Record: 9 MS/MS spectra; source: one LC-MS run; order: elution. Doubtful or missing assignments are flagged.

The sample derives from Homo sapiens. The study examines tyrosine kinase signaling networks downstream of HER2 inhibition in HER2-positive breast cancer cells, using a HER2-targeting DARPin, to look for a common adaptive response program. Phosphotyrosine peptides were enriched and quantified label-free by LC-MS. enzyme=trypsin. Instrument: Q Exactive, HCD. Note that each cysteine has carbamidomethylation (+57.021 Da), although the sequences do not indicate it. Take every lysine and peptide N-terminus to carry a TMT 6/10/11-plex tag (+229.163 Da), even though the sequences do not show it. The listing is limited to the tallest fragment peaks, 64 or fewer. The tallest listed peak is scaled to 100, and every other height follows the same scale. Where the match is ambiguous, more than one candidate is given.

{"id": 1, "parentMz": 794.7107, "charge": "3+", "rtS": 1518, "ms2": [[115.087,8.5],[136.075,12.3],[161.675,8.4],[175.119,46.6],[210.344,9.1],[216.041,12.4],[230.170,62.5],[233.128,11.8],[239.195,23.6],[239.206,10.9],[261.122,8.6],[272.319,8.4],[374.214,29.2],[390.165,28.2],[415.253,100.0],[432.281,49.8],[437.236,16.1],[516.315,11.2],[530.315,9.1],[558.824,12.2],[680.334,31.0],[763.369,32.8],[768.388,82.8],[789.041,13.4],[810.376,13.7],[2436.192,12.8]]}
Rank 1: AGKGESAGY[+79.9663]MEPYEAQR (fairly confident, 90%)
Intensity explained: 46%
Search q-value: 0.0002
Order taken from the database: A1-A7, M10-E11, P12-E14, A15-Q16
Peaks accounted for: 136.075 (imm(Y)); 175.119 (y1); 216.041 (imm(Y(ph))); 230.170 (intact tag); 374.214 (y3); 390.165 (EPY internal); 530.315 (b7(2+)); 558.824 (b8(2+)); 680.334 (b9(2+)); 763.369 (y6); 789.041 (p-NH3(3+)); 810.376 (b11(2+))

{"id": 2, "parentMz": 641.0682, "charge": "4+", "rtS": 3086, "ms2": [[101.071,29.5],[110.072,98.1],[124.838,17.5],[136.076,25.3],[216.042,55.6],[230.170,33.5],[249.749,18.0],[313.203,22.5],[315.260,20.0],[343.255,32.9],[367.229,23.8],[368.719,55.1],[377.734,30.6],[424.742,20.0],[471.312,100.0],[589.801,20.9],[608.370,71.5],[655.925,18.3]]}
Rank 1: LQHQQLY[+79.9663]YSQDDSNRK (tentative, 45%); alternatively LQHQQLYY[+79.9663]SQDDSNRK (tentative, 40%)
Positional isomers that this scan does not fully resolve.
Peaks accounted for (first sequence): 101.071 (imm(Q)); 110.072 (imm(H)); 136.076 (imm(Y)); 216.042 (imm(Y(ph))); 230.170 (intact tag); 315.260 (a1); 343.255 (b1); 367.229 (y4(2+)); 368.719 (b4(2+)); 424.742 (y5(2+)); 471.312 (b2); 589.801 (y8(2+)); 608.370 (b3)

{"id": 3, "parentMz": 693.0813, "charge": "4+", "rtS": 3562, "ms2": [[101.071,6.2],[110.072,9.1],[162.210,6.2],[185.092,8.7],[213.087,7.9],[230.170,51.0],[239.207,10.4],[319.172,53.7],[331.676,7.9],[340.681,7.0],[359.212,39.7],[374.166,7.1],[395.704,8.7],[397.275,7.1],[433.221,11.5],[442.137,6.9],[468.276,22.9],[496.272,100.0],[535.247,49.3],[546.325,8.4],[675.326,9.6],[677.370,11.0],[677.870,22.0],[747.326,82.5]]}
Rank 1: EHPSQGMKPTY[+79.9663]LDPDTDSGR (leaning, 80%); alternatively EHPSQGMKPT[+79.9663]YLDPDTDSGR (doubtful, 10%)
Positional isomers that this scan does not fully resolve.
Peaks accounted for (first sequence): 101.071 (imm(Q)); 110.072 (imm(H)); 185.092 (PS internal); 213.087 (DP internal); 230.170 (intact tag); 319.172 (y3); 331.676 (b4-H2O(2+)); 340.681 (b4(2+)); 359.212 (b1); 374.166 (y7(2+)); 395.704 (b5-H2O(2+)); 433.221 (b6(2+)); 442.137 (PTY[+79.9663] internal); 468.276 (a2); 496.272 (b2); 535.247 (y5); 546.325 (GMK internal); 677.370 (b8(2+)); 747.326 (y7)

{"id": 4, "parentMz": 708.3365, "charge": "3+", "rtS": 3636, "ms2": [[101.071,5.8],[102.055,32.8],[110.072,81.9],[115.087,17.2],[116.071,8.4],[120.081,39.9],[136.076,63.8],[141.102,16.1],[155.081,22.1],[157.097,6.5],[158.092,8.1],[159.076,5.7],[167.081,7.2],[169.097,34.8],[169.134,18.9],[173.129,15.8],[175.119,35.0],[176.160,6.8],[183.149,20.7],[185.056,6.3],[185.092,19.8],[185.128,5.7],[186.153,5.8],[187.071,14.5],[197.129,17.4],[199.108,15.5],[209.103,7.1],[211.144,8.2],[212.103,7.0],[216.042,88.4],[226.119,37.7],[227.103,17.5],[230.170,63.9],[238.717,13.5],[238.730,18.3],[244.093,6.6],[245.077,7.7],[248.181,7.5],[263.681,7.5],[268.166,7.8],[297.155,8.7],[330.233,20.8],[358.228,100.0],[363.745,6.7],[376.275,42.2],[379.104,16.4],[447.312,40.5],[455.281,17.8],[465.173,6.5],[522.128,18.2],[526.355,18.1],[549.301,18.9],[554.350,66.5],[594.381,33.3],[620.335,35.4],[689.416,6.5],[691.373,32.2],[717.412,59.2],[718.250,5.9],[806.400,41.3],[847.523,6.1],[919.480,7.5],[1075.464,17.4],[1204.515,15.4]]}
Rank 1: QPVYY[+79.9663]DELDAASSSLR (fairly confident, 95%)
Intensity explained: 53%
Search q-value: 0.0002
Order taken from the database: Y5-D6, S12-L15
Peaks accounted for: 101.071 (imm(Q)); 102.055 (imm(E)); 136.076 (imm(Y)); 158.092 (y1-NH3); 175.119 (y1); 216.042 (imm(Y(ph))); 230.170 (intact tag); 330.233 (a1); 358.228 (b1); 455.281 (b2); 522.128 (YY[+79.9663]D internal); 526.355 (a3); 549.301 (y5); 554.350 (b3); 620.335 (y6); 689.416 (a4); 691.373 (y7); 717.412 (b4); 718.250 (PVYY[+79.9663]D internal); 806.400 (y8); 919.480 (y9); 1075.464 (b6); 1204.515 (b7)

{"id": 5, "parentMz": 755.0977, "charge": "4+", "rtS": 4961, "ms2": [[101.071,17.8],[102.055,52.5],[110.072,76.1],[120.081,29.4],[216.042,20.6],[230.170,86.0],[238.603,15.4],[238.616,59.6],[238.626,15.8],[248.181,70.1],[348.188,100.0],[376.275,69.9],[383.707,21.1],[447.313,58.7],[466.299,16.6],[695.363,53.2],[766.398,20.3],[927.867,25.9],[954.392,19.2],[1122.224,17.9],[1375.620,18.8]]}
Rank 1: VHNDAQSFDY[+79.9663]DHDAFLGAEEAK (tentative, 50%); alternatively VHNDAQS[+79.9663]FDYDHDAFLGAEEAK (doubtful, 10%); alternatively none of these (tentative, 40%)
Positional isomers that this scan does not fully resolve.
Peaks accounted for (first sequence): 101.071 (imm(Q)); 102.055 (imm(E)); 110.072 (imm(H)); 120.081 (imm(F)); 216.042 (imm(Y(ph))); 230.170 (intact tag); 348.188 (b4(2+)); 376.275 (y1); 383.707 (b5(2+)); 447.313 (y2); 466.299 (b2); 695.363 (b4); 766.398 (b5)

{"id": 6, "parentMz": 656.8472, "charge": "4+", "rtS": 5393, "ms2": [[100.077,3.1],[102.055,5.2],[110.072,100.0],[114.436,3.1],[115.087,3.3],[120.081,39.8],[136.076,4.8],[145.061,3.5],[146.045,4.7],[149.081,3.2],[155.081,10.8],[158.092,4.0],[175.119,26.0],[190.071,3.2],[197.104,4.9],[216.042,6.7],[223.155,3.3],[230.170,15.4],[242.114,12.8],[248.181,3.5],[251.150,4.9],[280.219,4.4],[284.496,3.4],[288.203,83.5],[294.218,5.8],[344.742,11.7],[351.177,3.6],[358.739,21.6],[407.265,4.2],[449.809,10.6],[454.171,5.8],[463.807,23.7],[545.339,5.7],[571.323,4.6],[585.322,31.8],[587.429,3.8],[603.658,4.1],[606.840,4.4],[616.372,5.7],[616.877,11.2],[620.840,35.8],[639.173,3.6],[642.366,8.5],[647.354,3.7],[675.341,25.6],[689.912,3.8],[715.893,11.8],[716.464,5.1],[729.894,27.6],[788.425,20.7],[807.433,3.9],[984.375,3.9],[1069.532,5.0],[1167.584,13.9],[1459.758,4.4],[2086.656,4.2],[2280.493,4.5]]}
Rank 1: KEPLY[+79.9663]AAFPGSHLTNGDLR (confident, 99%)
Intensity explained: 77%
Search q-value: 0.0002
Order taken from the database: A7-F8, G10-H12, T14-D17
Peaks accounted for: 102.055 (imm(E)); 110.072 (imm(H)); 120.081 (imm(F)); 136.076 (imm(Y)); 145.061 (GS internal); 155.081 (PG internal); 158.092 (y1-NH3); 175.119 (y1); 216.042 (imm(Y(ph))); 223.155 (HL-CO internal); 230.170 (intact tag); 242.114 (PGS internal); 251.150 (HL internal); 288.203 (y2); 294.218 (b1(2+)); 358.739 (b2(2+)); 407.265 (b3(2+)); 454.171 (PLY[+79.9663] internal); 463.807 (b4(2+)); 585.322 (b5(2+)); 587.429 (b1); 620.840 (b6(2+)); 647.354 (b7-H2O(2+)); 675.341 (y6); 716.464 (b2); 729.894 (b8(2+)); 788.425 (y7); 1069.532 (y10)

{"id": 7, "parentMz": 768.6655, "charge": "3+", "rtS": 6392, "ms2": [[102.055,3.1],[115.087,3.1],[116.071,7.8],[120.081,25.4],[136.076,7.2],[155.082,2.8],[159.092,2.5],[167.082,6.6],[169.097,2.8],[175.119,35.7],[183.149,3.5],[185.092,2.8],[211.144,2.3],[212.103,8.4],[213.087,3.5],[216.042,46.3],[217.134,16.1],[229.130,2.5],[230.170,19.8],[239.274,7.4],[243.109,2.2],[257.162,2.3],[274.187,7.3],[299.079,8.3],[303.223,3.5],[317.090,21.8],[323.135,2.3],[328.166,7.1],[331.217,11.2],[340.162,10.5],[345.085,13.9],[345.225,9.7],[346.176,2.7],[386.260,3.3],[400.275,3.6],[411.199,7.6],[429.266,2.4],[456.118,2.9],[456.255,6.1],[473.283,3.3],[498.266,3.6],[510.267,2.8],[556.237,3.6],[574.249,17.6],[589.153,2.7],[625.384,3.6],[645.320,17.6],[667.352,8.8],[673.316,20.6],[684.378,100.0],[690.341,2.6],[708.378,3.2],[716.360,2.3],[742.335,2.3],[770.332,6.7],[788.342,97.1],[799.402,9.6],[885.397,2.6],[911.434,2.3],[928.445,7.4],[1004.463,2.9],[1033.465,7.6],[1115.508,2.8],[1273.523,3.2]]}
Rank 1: TY[+79.9663]VDPFTY[+79.9663]EDPNQAVR (leaning, 75%); alternatively TY[+79.9663]VDPFT[+79.9663]YEDPNQAVR (doubtful, 25%)
Positional isomers that this scan does not fully resolve.
Peaks accounted for (first sequence): 102.055 (imm(E)); 120.081 (imm(F)); 136.076 (imm(Y)); 175.119 (y1); 185.092 (DP-CO internal); 212.103 (PN internal); 213.087 (DP internal); 216.042 (imm(Y(ph))); 230.170 (intact tag); 243.109 (NQ internal); 257.162 (y2-NH3); 274.187 (y2); 303.223 (a1); 317.090 (TY[+79.9663]-CO internal); 328.166 (PFT-H2O internal); 331.217 (b1); 340.162 (PNQ internal); 345.085 (TY[+79.9663] internal); 345.225 (y3); 346.176 (PFT internal); 411.199 (PNQA internal); 456.255 (y4-NH3); 473.283 (y4); 510.267 (PNQAV internal); 556.237 (b2-H2O); 574.249 (b2); 589.153 (TY[+79.9663]ED internal); 645.320 (a3); 667.352 (y6-NH3); 673.316 (b3); 684.378 (y6); 770.332 (b4-H2O); 788.342 (b4); 799.402 (y7); 885.397 (b5); 928.445 (y8); 1115.508 (b7-H2O)

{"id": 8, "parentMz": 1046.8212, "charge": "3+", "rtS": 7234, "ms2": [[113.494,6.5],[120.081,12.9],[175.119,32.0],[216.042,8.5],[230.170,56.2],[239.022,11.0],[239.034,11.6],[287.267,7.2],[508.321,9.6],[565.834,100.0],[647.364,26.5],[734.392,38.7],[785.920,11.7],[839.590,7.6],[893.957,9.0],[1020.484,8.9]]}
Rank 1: WKLEDYFETDSSY[+79.9663]SDANNFIR (tentative, 45%); alternatively WKLEDYFETDS[+79.9663]SYSDANNFIR (doubtful, 15%); alternatively WKLEDYFET[+79.9663]DSSYSDANNFIR (doubtful, 10%); alternatively WKLEDYFETDSS[+79.9663]YSDANNFIR (doubtful, 10%); alternatively none of these (doubtful, 20%)
Positional isomers that this scan does not fully resolve.
Peaks accounted for (first sequence): 120.081 (imm(F)); 175.119 (y1); 216.042 (imm(Y(ph))); 230.170 (intact tag); 508.321 (b4(2+)); 565.834 (b5(2+)); 647.364 (b6(2+)); 734.392 (y6)

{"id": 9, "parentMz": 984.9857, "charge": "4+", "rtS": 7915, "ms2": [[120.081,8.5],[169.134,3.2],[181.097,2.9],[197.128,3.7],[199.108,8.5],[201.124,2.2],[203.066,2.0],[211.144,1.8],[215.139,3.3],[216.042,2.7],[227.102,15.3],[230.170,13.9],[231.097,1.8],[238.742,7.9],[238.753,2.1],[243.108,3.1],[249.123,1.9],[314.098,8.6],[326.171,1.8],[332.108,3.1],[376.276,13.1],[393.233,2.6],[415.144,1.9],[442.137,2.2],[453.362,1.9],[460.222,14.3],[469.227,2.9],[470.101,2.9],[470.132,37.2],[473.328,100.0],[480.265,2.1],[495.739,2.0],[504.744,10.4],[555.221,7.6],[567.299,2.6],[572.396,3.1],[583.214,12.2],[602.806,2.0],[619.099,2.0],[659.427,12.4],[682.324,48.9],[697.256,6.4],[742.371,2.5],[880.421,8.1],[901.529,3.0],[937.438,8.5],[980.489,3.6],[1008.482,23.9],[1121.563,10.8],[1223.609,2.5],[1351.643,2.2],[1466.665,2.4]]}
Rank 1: YSSDPTGALTEDSIDDTFLPVPEY[+79.9663]INQSVPK (fairly confident, 95%)
Intensity explained: 86%
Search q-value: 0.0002
Order taken from the database: P5-T6, T10-E11, D12-V21, P22-I25, N26-Q27
Peaks accounted for: 120.081 (imm(F)); 169.134 (PV-CO internal); 181.097 (PT-H2O internal); 197.128 (PV internal); 199.108 (PT internal); 201.124 (SI internal); 203.066 (SD internal); 211.144 (LP internal); 215.139 (LT internal); 216.042 (imm(Y(ph))); 227.102 (PE internal); 230.170 (intact tag); 231.097 (TE internal); 243.108 (NQ internal); 249.123 (TF internal); 314.098 (EDS-H2O internal); 326.171 (VPE internal); 332.108 (EDS internal); 376.276 (y1); 393.233 (b1); 470.132 (PEY[+79.9663] internal); 473.328 (y2); 480.265 (b2); 567.299 (b3); 572.396 (y3); 583.214 (PEY[+79.9663]I internal); 659.427 (y4); 682.324 (b4); 697.256 (PEY[+79.9663]IN internal); 742.371 (y10(2+)); 880.421 (b6); 901.529 (y6); 937.438 (b7); 980.489 (a8); 1008.482 (b8); 1121.563 (b9); 1351.643 (b11)